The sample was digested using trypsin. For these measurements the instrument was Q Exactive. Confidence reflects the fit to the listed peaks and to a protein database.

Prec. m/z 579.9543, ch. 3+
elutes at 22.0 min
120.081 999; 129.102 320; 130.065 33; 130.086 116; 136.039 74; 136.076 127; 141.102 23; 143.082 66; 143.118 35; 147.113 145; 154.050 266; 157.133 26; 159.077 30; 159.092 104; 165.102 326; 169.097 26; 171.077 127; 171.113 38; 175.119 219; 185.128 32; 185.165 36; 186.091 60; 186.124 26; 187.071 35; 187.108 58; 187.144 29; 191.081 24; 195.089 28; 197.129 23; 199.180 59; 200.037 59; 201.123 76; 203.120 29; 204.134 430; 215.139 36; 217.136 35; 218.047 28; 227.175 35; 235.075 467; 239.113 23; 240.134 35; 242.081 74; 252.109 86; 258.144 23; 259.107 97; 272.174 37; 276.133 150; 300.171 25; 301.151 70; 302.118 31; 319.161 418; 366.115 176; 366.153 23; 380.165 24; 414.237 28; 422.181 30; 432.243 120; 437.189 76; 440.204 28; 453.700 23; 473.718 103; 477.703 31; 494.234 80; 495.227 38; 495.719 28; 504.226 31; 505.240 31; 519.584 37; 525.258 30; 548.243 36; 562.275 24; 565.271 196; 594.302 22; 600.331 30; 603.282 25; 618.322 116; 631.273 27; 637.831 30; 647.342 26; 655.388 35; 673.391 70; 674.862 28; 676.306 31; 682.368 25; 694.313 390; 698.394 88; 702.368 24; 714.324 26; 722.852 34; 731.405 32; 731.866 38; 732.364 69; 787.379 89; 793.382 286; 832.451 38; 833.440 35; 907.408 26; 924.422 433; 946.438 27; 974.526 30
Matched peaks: 147.113 = y(1) +K, 204.134 = y(2) +G, 319.161 = y(3) +N[+0.9840], 432.243 = y(4) +I, 618.322 = y(5) +W, 731.405 = y(6) +L, 832.451 = y(7) +T, 731.866 = y(14) 2+, 276.133 = b(2) +FQ, 453.700 = b(9) 2+, 504.226 = b(10) 2+ +T, 129.102 = y(1)-H2O, 130.086 = y(1)-NH3, 186.124 = y(2)-H2O, 187.108 = y(2)-NH3, 414.237 = y(4)-H2O, 301.151 = y(5)-NH3 2+, 722.852 = y(14)-H2O 2+, 259.107 = b(2)-NH3, 694.313 = b(7)-H2O, 495.227 = b(10)-H2O 2+, 495.719 = b(10)-NH3 2+, 787.379 = b(15)-H2O 2+, 252.109 = GGH internal, 366.153 = GGHN internal, 380.165 = QGGH internal, 120.081 = imm F, 159.092 = imm W
First choice: FQGGHNAGHTLWIN[+0.9840]GK
Reliability: very strong
Modifications: deamidation on N14
Elemental formula: C78H112N24O22
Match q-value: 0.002
Residues whose order the peaks leave open: F1-Q2, G3-H9